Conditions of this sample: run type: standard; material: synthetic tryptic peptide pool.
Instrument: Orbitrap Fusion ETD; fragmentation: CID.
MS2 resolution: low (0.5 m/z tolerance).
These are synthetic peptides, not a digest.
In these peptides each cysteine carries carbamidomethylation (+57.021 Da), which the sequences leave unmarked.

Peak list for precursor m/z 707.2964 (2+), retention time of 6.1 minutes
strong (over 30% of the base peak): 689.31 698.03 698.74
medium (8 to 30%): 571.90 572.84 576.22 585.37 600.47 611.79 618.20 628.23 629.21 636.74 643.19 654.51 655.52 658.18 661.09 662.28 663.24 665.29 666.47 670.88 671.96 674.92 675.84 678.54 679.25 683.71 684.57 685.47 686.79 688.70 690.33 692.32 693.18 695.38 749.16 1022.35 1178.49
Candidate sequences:
1. MLM(ox)SWSPEECK	medium, 75%
2. M(ox)LMSWSPEECK	very low, 15%
Measured neutral mass: 1412.578 Da
What each peak is, taking the likeliest candidate: precursor-H2O^2 (698.03), y6 (749.16), y9^2 (585.37), y5 (662.28), y8 (1022.35), b5 (665.29)